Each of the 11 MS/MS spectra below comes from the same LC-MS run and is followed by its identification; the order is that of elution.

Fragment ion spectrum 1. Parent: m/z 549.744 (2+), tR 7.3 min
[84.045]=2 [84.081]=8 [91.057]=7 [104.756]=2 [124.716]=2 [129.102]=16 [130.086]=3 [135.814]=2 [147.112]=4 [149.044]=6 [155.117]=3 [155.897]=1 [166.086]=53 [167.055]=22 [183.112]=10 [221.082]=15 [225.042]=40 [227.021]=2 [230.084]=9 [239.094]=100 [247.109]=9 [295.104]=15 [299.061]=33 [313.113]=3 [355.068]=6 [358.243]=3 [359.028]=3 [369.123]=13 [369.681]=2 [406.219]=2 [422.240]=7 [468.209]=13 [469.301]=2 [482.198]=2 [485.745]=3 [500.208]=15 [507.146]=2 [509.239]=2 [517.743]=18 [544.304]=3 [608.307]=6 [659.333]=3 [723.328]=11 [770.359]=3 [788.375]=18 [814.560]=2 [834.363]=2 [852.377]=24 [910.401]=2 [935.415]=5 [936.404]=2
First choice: VM[+15.9949]EDADM[+15.9949]KK
Posterior probability: 90%
Elemental formula: C43H75N11O18S2
Matched peaks: 84.045 (immonium E-H2O), 84.081 (immonium K-NH3), 129.102 (y1-H2O), 130.086 (y1-NH3), 147.112 (y1), 183.112 (b2-CH4SO), 247.109 (b2), 358.243 (y3-CH4SO), 422.240 (y3), 468.209 (y8-CH4SO++), 500.208 (y8++), 517.743 (p-CH4SO++), 544.304 (y5-CH4SO), 608.307 (y5), 659.333 (y6-CH4SO), 723.328 (y6), 788.375 (y7-CH4SO), 834.363 (y7-H2O), 852.377 (y7), 935.415 (y8-CH4SO)

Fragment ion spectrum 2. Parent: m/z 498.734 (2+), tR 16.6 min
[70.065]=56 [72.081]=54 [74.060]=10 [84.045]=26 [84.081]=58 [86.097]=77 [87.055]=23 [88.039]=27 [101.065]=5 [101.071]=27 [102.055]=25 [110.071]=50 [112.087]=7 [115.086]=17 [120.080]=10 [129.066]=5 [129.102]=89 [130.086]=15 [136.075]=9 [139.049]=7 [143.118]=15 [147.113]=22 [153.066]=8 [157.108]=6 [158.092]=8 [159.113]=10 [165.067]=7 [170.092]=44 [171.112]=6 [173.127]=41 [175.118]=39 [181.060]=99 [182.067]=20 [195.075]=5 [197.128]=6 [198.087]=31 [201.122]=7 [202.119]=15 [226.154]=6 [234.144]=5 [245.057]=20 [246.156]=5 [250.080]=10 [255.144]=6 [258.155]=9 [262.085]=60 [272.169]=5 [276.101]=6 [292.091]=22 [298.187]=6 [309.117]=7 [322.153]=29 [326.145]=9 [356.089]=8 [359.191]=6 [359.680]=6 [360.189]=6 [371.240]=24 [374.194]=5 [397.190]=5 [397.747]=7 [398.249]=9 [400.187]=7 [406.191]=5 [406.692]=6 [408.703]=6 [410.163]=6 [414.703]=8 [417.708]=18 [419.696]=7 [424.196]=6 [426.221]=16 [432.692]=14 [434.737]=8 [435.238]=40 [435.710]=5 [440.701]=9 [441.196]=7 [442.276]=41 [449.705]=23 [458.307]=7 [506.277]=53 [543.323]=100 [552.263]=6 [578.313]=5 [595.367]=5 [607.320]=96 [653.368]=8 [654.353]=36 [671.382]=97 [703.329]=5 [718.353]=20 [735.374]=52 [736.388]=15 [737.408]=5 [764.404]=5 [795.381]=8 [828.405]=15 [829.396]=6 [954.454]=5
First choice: NM[+15.9949]QTALM[+15.9949]R
Posterior probability: 99%
Elemental formula: C38H69N13O14S2
Matched peaks: 74.060 (immonium T), 84.045 (immonium Q-NH3), 86.097 (immonium L/I), 87.055 (a1), 101.071 (immonium Q), 112.087 (immonium R-NH3), 157.108 (y1-H2O), 158.092 (y1-NH3), 175.118 (y1), 198.087 (b2-CH4SO), 245.057 (b2-NH3), 258.155 (y2-CH4SO), 262.085 (b2), 322.153 (y2), 326.145 (b3-CH4SO), 359.191 (y6-H2O++), 359.680 (y6-NH3++), 371.240 (y3-CH4SO), 435.238 (y3), 442.276 (y4-CH4SO), 506.277 (y4), 543.323 (y5-CH4SO), 607.320 (y5), 671.382 (y6-CH4SO), 718.353 (y6-NH3), 735.374 (y6)

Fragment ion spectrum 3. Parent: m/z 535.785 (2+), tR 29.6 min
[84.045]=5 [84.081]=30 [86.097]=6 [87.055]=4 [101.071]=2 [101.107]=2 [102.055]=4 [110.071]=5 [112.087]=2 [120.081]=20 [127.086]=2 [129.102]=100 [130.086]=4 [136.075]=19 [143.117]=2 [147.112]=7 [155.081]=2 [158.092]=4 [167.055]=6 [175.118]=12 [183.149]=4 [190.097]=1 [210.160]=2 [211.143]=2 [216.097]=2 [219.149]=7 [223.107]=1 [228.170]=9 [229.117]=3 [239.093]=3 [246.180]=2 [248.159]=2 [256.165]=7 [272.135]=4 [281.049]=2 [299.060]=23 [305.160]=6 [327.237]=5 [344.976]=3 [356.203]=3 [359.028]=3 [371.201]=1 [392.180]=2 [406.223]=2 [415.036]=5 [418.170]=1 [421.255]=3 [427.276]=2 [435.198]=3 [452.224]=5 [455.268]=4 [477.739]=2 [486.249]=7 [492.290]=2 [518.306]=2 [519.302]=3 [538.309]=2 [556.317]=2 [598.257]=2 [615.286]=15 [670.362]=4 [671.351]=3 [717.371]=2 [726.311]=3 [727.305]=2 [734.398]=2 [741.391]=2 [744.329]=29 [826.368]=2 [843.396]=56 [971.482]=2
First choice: VKVEYYNR
Posterior probability: 99%
Elemental formula: C49H75N13O14
Matched peaks: 84.045 (immonium E-H2O), 84.081 (immonium K-NH3), 87.055 (immonium N), 101.107 (immonium K), 102.055 (immonium E), 112.087 (immonium R-NH3), 136.075 (immonium Y), 158.092 (y1-NH3), 175.118 (y1), 210.160 (b2-H2O), 211.143 (b2-NH3), 228.170 (b2), 272.135 (y2-NH3), 327.237 (b3), 392.180 (int VEY), 435.198 (y3-NH3), 452.224 (y3), 477.739 (y7-NH3++), 486.249 (y7++), 598.257 (y4-NH3), 615.286 (y4), 726.311 (y5-H2O), 727.305 (y5-NH3), 744.329 (y5), 826.368 (y6-NH3), 843.396 (y6), 971.482 (y7)

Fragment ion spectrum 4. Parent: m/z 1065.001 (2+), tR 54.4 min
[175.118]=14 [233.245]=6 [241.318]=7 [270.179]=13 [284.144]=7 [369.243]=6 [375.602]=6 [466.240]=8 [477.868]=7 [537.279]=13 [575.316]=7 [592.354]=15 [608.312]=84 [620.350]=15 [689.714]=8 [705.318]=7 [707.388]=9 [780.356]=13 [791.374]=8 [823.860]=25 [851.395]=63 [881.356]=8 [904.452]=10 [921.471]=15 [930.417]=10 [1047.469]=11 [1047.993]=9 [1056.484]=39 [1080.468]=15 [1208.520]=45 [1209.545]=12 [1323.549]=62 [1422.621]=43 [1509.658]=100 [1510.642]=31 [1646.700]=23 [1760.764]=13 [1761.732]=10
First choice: LGVVNHSVDQNDAGDAAYQR
Posterior probability: 99%
Elemental formula: C88H137N29O33
Matched peaks: 175.118 (y1), 270.179 (b3), 369.243 (b4), 466.240 (y3), 537.279 (y4), 592.354 (a6), 608.312 (y5), 620.350 (b6), 705.318 (y6-H2O), 707.388 (b7), 780.356 (y7), 823.860 (y15++), 851.395 (y8), 904.452 (b9-NH3), 921.471 (b9), 930.417 (y17++), 1056.484 (p-NH3++), 1080.468 (y10), 1208.520 (y11), 1323.549 (y12), 1422.621 (y13), 1509.658 (y14), 1646.700 (y15), 1760.764 (y16)

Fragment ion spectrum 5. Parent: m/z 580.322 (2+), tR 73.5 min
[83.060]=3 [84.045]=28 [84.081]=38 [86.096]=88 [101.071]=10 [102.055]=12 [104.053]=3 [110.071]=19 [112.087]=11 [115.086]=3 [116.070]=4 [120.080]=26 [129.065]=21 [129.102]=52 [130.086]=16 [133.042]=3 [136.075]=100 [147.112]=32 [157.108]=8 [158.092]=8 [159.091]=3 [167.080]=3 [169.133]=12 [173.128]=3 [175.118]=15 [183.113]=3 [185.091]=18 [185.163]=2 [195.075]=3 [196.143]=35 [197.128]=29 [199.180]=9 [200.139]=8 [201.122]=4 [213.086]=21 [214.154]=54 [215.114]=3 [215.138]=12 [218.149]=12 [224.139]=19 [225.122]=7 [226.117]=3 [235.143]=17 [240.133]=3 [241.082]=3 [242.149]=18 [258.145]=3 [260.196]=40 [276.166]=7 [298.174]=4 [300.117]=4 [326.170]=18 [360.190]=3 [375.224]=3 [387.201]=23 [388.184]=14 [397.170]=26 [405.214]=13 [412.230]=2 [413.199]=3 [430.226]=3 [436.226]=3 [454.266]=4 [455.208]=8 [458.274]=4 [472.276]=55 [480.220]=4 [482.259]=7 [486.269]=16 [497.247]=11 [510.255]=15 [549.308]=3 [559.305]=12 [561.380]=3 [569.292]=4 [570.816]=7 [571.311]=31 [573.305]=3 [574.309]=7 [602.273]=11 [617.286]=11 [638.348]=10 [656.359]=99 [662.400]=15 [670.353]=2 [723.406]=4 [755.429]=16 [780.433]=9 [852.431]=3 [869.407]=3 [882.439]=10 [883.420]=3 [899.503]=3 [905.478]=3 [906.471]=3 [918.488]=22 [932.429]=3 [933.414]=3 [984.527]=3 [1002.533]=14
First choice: QIYVPSPDIK
Posterior probability: 99%
Elemental formula: C54H86N12O16
Matched peaks: 84.045 (immonium Q-NH3), 84.081 (immonium K-NH3), 86.096 (immonium L/I), 101.071 (a1), 129.102 (y1-H2O), 130.086 (y1-NH3), 136.075 (immonium Y), 147.112 (y1), 167.080 (int PS-H2O), 169.133 (int VP-CO), 185.091 (int PS), 197.128 (int VP), 213.086 (int PD), 214.154 (a2), 224.139 (b2-H2O), 225.122 (b2-NH3), 242.149 (b2), 260.196 (y2), 300.117 (int SPD), 326.170 (int PDI), 360.190 (int YVP), 375.224 (y3), 387.201 (b3-H2O), 388.184 (b3-NH3), 397.170 (int PSPD), 405.214 (b3), 413.199 (int SPDI), 454.266 (y4-H2O), 472.276 (y4), 486.269 (b4-H2O), 510.255 (int PSPDI), 559.305 (y5), 571.311 (p-H2O++), 638.348 (y6-H2O), 656.359 (y6), 670.353 (b6-H2O), 755.429 (y7), 882.439 (b8-H2O), 883.420 (b8-NH3), 918.488 (y8)

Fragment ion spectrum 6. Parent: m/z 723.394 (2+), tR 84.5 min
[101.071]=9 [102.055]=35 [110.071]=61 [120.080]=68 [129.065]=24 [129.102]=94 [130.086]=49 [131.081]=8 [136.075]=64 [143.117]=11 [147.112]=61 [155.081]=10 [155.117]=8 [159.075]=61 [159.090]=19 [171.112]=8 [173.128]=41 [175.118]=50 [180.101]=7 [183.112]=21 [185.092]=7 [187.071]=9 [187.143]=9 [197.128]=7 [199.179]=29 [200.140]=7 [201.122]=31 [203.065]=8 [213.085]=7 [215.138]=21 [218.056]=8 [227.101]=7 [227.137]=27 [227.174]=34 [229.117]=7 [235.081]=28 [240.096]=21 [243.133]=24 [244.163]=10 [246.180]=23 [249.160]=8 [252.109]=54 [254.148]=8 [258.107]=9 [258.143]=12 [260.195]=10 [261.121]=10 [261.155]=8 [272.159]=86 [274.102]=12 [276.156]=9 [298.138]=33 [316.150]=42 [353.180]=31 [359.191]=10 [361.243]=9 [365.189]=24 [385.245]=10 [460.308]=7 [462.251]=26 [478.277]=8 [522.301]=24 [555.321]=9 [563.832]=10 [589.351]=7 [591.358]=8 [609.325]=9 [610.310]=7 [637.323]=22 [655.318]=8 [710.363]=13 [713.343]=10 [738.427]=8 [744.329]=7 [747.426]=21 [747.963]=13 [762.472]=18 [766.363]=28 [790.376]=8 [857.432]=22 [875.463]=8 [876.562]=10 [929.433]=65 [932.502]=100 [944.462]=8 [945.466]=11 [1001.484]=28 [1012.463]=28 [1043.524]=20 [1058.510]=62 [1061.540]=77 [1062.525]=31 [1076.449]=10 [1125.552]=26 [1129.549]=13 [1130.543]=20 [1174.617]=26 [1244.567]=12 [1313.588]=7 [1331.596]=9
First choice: TGLLEGGASAEVTLK
Posterior probability: 99%
Elemental formula: C62H108N16O23
Matched peaks: 102.055 (immonium E), 129.102 (y1-H2O), 130.086 (y1-NH3), 131.081 (a2), 147.112 (y1), 159.075 (b2), 244.163 (a3), 254.148 (b3-H2O), 260.195 (y2), 272.159 (b3), 361.243 (y3), 385.245 (b4), 460.308 (y4), 589.351 (y5), 610.310 (b7-H2O), 747.426 (y7), 857.432 (b10), 932.502 (y10), 1043.524 (y11-H2O), 1061.540 (y11), 1174.617 (y12)

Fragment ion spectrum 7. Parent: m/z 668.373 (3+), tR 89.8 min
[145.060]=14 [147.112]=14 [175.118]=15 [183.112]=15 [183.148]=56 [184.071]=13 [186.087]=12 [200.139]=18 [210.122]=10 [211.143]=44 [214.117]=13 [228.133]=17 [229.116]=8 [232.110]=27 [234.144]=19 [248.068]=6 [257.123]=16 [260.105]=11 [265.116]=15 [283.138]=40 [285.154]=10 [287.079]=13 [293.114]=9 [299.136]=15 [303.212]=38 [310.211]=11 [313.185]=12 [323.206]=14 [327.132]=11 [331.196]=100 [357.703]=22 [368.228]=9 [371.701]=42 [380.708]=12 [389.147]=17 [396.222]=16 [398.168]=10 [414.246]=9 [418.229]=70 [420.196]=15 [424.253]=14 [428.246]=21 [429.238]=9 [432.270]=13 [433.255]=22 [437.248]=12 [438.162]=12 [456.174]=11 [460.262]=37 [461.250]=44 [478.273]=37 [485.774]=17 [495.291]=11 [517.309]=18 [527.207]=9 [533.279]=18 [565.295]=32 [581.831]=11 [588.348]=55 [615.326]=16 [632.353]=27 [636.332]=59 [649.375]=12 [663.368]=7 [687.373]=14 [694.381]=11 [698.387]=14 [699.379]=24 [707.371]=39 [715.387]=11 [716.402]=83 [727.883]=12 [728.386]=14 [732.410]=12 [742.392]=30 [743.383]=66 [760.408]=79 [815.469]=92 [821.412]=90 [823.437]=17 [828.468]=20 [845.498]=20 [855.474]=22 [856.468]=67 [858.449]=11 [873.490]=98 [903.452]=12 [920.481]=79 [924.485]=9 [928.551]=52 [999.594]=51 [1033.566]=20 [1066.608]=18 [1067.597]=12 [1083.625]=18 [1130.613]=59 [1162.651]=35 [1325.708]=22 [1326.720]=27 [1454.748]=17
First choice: QVIHPGQIPIVNAAFSPSK
Posterior probability: 99%
Elemental formula: C92H147N25O25
Matched peaks: 147.112 (y1), 183.148 (int IP-CO), 186.087 (int GQ), 200.139 (a2), 210.122 (b2-H2O), 211.143 (int IP), 214.117 (int VN), 228.133 (b2), 234.144 (y2), 257.123 (int NAA), 283.138 (int PGQ), 285.154 (int VNA), 310.211 (int PIV), 313.185 (y3-H2O), 323.206 (b3-H2O), 331.196 (y3), 371.701 (b7-H2O++), 380.708 (b7++), 396.222 (int PGQI), 418.229 (y4), 420.196 (int HPGQ), 424.253 (int PIVN), 428.246 (b8-H2O++), 437.248 (b8++), 460.262 (b4-H2O), 461.250 (b4-NH3), 478.273 (b4), 485.774 (b9++), 495.291 (int PIVNA), 565.295 (y5), 615.326 (b6-NH3), 632.353 (b6), 636.332 (y6), 707.371 (y7), 732.410 (a7), 742.392 (b7-H2O), 743.383 (b7-NH3), 760.408 (b7), 821.412 (y8), 823.437 (y16-NH3++), 845.498 (a8), 855.474 (b8-H2O), 856.468 (b8-NH3), 873.490 (b8), 903.452 (y9-NH3), 920.481 (y9), 1033.566 (y10), 1066.608 (b10-NH3), 1083.625 (b10), 1130.613 (y11)

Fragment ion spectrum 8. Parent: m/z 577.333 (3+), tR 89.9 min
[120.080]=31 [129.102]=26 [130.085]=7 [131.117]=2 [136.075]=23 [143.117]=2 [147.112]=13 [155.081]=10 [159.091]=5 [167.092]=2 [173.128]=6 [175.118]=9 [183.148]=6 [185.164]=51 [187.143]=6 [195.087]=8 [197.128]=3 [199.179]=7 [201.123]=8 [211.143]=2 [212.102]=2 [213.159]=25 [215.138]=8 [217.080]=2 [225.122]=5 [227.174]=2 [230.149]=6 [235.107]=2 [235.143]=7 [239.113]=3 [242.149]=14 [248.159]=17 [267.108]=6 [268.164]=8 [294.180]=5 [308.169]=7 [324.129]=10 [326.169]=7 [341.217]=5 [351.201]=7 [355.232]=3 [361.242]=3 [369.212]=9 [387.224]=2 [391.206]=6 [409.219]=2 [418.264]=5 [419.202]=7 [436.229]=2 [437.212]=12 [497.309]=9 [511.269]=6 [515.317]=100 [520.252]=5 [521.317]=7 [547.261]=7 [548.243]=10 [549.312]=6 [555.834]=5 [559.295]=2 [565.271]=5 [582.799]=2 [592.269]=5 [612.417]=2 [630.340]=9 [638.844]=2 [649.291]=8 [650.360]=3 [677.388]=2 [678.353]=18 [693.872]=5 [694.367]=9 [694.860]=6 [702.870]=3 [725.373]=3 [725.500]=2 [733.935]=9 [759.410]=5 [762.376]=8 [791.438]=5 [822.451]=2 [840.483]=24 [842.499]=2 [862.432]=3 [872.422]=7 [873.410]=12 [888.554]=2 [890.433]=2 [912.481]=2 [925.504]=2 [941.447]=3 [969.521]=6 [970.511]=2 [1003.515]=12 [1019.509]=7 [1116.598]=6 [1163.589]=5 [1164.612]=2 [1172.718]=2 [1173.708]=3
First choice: VLIQLGHEPLDPGLTK
Posterior probability: 99%
Elemental formula: C79H132N20O23
Matched peaks: 129.102 (y1-H2O), 130.085 (y1-NH3), 147.112 (y1), 185.164 (a2), 201.123 (y4-NH3++), 213.159 (b2), 230.149 (y2-H2O), 248.159 (y2), 268.164 (int PGL), 308.169 (int LGH), 324.129 (int GHE), 326.169 (int PLD), 355.232 (int LIQ), 361.242 (y3), 369.212 (int PGLT), 418.264 (y4), 436.229 (int QLGH), 437.212 (int LGHE), 497.309 (y5-H2O), 515.317 (y5), 630.340 (y6), 638.844 (y12++), 693.872 (y13-H2O++), 694.367 (y13-NH3++), 702.870 (y13++), 759.410 (y14++), 840.483 (y8), 969.521 (y9), 1163.589 (y11)

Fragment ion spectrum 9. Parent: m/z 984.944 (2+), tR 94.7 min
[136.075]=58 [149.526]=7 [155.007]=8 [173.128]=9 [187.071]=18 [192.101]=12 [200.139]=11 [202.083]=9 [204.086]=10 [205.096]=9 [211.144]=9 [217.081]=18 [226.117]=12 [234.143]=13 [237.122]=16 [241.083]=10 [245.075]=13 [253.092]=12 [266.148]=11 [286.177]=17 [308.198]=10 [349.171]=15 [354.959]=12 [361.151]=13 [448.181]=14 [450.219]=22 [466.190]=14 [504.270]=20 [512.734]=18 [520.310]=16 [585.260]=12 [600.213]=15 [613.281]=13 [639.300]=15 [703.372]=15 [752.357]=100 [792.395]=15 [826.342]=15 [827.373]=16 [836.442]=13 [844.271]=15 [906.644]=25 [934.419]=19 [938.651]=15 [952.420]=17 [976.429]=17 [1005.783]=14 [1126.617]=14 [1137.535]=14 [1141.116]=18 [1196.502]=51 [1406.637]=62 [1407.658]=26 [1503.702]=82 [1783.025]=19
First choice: YTNSPPIFDSYAYTDSK
Posterior probability: 99%
Elemental formula: C90H125N19O31
Matched peaks: 136.075 (immonium Y), 202.083 (int NS), 211.144 (int PI), 217.081 (int TD), 234.143 (y2), 237.122 (a2), 308.198 (int PPI), 349.171 (y3), 361.151 (b3-H2O), 448.181 (b4-H2O), 450.219 (y4), 466.190 (b4), 613.281 (y5), 752.357 (y13++), 934.419 (y8), 976.429 (p-NH3++), 1196.502 (y10), 1406.637 (y12), 1503.702 (y13)

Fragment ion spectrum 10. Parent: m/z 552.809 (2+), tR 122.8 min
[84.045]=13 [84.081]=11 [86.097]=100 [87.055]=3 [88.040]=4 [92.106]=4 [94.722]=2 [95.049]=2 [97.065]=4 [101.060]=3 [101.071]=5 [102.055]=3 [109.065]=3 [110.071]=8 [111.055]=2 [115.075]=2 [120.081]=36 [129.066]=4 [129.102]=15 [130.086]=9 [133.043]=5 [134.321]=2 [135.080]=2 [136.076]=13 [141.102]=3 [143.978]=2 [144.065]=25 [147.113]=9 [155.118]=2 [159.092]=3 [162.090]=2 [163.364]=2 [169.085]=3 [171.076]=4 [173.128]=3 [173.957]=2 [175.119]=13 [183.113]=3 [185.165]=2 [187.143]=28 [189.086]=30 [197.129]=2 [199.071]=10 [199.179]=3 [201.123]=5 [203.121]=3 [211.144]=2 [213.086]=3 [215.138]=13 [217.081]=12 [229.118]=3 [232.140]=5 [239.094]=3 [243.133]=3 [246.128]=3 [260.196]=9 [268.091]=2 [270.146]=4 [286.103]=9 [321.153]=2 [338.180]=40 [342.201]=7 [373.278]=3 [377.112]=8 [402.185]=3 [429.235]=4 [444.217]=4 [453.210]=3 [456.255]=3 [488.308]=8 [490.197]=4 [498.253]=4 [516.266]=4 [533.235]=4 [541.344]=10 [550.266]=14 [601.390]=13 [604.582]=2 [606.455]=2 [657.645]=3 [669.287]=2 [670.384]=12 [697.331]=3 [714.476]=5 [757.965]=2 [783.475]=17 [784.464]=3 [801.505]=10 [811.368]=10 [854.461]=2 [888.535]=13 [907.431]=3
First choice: DTSSLLDIIK
Posterior probability: 99%
Elemental formula: C48H85N11O18
Matched peaks: 84.081 (immonium K-NH3), 86.097 (immonium L/I), 88.040 (a1), 129.102 (y1-H2O), 130.086 (y1-NH3), 147.113 (y1), 189.086 (a2), 199.071 (b2-H2O), 217.081 (b2), 260.196 (y2), 286.103 (b3-H2O), 342.201 (int LLD), 373.278 (y3), 429.235 (int SLLD), 488.308 (y4), 601.390 (y5), 714.476 (y6), 801.505 (y7), 888.535 (y8)

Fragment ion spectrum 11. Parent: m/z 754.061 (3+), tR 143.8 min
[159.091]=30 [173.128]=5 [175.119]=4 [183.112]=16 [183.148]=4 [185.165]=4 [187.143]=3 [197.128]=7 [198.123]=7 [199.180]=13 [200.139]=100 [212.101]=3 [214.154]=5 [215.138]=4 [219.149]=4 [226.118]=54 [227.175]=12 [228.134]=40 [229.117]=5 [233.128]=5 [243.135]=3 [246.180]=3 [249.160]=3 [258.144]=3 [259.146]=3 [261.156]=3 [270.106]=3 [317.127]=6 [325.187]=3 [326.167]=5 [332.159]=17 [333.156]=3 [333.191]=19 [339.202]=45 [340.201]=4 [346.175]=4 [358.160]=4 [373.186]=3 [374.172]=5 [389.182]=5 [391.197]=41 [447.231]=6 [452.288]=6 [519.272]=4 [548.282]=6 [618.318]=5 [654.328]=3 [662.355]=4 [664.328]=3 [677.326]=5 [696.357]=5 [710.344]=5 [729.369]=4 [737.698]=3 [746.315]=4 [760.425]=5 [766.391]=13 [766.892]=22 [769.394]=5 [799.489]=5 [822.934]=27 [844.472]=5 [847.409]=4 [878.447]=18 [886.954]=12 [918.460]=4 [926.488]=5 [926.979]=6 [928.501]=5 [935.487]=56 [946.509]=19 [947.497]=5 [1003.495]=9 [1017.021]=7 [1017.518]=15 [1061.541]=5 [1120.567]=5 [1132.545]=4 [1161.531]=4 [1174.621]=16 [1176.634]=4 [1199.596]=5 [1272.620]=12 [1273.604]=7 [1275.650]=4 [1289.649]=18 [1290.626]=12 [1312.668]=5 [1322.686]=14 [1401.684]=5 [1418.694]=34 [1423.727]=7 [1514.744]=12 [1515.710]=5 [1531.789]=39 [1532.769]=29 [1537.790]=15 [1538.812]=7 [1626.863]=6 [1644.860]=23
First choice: NLYPQIIEDIDRIETNWK
Posterior probability: 99%
Elemental formula: C102H158N26O32
Matched peaks: 159.091 (immonium W), 198.123 (int PQ-CO), 199.180 (int II-CO), 200.139 (a2), 215.138 (int IE-CO), 226.118 (int PQ), 227.175 (int II), 228.134 (b2), 229.117 (int DI), 243.135 (int IE), 333.191 (y2), 339.202 (int PQI), 358.160 (int IED), 373.186 (b3-H2O), 374.172 (b3-NH3), 389.182 (int YPQ), 391.197 (b3), 447.231 (y3), 452.288 (int PQII), 548.282 (y4), 677.326 (y5), 696.357 (int PQIIED), 766.391 (y12++), 766.892 (y12++ 13C), 822.934 (y13++), 878.447 (y14-NH3++), 886.954 (y14++), 926.488 (y15-H2O++), 926.979 (y15-NH3++), 928.501 (y7-H2O), 935.487 (y15++), 946.509 (y7), 1017.021 (y16++), 1017.518 (y16++ 13C), 1061.541 (y8), 1174.621 (y9), 1272.620 (y10-NH3), 1289.649 (y10), 1418.694 (y11), 1514.744 (y12-NH3), 1531.789 (y12), 1626.863 (y13-H2O), 1644.860 (y13)

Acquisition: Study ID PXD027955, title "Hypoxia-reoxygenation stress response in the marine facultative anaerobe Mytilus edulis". The specimen is from Mytilus edulis. Experimental condition: material: digestive gland mitochondria; extract: phosphoprotein enrichment; treatment: normoxic control. The digesting enzyme was trypsin. Spectra from Q Exactive.